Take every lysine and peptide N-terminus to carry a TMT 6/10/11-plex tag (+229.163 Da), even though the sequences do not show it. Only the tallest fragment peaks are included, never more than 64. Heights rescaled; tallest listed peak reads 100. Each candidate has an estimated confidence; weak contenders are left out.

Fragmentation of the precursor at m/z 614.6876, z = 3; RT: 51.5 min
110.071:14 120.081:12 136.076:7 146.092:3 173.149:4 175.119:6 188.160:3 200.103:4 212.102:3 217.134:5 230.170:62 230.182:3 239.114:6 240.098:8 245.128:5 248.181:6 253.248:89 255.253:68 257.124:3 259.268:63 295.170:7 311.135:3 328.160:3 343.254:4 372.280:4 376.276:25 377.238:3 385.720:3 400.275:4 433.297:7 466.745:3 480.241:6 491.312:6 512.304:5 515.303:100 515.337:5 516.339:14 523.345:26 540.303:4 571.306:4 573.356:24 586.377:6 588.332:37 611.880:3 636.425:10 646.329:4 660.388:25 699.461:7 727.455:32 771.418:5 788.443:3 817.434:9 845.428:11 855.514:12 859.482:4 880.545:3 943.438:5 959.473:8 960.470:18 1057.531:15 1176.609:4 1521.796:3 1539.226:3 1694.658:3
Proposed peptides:
* GLDVIQQAQSGT[Dehydrated]GK (strong, 90%)
Modifications: dehydration on T12; Mass error: -0.2 ppm; Share of listed intensity explained: 39%; Bond coverage: 11 of 13
Assigned peaks: intact tag (230.170), internal QQA (328.160), a2 (372.280), y1 (376.276), y6-H2O++ (385.720), b2 (400.275), y2 (433.297), b3 (515.303), y3 (516.339), y4 (573.356), y5 (660.388), a5 (699.461), b5 (727.455), y6-NH3 (771.418), y6 (788.443), b6 (855.514), y7 (859.482)

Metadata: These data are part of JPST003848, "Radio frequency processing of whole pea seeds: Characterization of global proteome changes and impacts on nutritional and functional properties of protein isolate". Sample from Lathyrus oleraceus subsp. oleraceus. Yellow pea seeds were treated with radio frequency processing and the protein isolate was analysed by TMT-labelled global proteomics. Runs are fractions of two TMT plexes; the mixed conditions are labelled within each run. Conditions of this sample: material: seed protein isolate. Digestion: trypsin. Note that the instrument was Q Exactive.